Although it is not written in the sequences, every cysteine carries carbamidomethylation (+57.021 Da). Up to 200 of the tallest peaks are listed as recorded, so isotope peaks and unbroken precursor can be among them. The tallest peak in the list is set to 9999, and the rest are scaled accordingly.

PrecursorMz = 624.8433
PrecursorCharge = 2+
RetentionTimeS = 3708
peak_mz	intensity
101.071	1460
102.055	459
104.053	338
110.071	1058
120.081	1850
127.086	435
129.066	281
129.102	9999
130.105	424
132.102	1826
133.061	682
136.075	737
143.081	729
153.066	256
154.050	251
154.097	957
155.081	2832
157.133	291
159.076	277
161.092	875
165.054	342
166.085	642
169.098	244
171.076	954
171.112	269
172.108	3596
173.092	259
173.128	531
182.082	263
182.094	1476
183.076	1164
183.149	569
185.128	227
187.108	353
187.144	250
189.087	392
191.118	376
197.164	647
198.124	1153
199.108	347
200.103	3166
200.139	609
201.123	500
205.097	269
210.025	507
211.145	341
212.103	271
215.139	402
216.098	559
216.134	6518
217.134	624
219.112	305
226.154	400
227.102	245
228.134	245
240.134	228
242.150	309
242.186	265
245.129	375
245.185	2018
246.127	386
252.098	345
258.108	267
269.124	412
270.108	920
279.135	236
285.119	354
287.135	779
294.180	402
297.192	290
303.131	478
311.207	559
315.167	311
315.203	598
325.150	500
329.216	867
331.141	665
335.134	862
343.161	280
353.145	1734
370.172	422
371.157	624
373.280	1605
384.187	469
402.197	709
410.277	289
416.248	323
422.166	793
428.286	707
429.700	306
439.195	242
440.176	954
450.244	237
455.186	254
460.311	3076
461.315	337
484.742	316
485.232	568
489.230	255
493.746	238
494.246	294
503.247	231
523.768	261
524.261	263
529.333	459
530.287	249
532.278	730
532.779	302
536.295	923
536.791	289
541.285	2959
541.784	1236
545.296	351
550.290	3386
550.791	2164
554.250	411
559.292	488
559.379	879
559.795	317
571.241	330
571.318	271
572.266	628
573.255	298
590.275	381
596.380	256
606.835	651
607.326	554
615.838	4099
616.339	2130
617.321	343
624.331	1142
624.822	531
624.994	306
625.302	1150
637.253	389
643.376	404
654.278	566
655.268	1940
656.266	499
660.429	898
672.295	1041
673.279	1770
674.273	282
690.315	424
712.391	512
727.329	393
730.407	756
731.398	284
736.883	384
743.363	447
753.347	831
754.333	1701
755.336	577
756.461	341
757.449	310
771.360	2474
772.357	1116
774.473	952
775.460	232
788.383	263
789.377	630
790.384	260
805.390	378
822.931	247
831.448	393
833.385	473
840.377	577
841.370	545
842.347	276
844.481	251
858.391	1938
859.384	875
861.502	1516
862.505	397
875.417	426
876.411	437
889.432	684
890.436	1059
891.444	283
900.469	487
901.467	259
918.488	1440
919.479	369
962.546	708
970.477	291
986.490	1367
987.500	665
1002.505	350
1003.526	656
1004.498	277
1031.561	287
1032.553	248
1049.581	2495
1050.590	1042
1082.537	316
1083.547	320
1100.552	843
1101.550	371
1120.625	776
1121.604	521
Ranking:
* QASTSNTVSKLL, 99%
Modified residues: none; Error: -0.1 ppm; Bond coverage: 11 of 11; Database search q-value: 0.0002; Source protein: Caveolae-associated protein 2 (CAVIN2, O95810); Species: Homo sapiens; Observed mass: 1247.672 Da; Stretches of unproven order: none
Fragment annotation:
101.071 → a1
132.102 → y1
159.076 → internal-AS
161.092 → internal-ST-CO
169.098 → internal-VS-H2O
171.076 → internal-ST-H2O
172.108 → a2
173.128 → internal-TV-CO
182.094 → b2-H2O
183.076 → b2-NH3
187.108 → internal-VS
189.087 → internal-ST
198.124 → internal-SK-H2O
200.103 → b2
201.123 → internal-TV
216.098 → internal-NT
216.134 → internal-SK
242.186 → internal-KL
245.185 → y2
269.124 → b3-H2O
270.108 → b3-NH3
285.119 → internal-TSN-H2O
287.135 → b3
297.192 → internal-VSK-H2O
303.131 → internal-TSN
311.207 → internal-SKL-H2O
315.167 → internal-NTV
315.203 → internal-VSK
329.216 → internal-SKL
370.172 → b4-H2O
371.157 → b4-NH3
373.280 → y3
402.197 → internal-SNTV
416.248 → internal-TVSK
428.286 → internal-VSKL
460.311 → y4
461.315 → y4 13C
493.746 → b10-H2O++
494.246 → b10-NH3++
550.290 → b11-H2O++
550.791 → b11-H2O++ 13C
559.292 → b11++
559.379 → y5
559.795 → b11++ 13C
571.241 → b6-H2O
615.838 → prec-H2O++
616.339 → prec-H2O++ 13C
660.429 → y6
672.295 → b7-H2O
673.279 → b7-NH3
756.461 → y7-H2O
757.449 → y7-NH3
771.360 → b8-H2O
772.357 → b8-H2O 13C
774.473 → y7
789.377 → b8
790.384 → b8 13C
844.481 → y8-NH3
858.391 → b9-H2O
859.384 → b9-NH3
861.502 → y8
862.505 → y8 13C
876.411 → b9
962.546 → y9
986.490 → b10-H2O
987.500 → b10-H2O 13C
1004.498 → b10
1031.561 → y10-H2O
1049.581 → y10
1050.590 → y10 13C
1100.552 → b11-NH3
1101.550 → b11-NH3 13C
1120.625 → y11

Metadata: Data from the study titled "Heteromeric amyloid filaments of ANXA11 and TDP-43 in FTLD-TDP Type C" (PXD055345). The analysed material came from Homo sapiens. Experimental condition: material: prefrontal cortex, sarkosyl-insoluble filament extract; clinical group: FTLD-TDP type C; extract: sarkosyl-insoluble, chymotrypsin digest; fraction: 2. Proteins were proteolysed with chymotrypsin. Run on Q Exactive Plus, fragmented with HCD.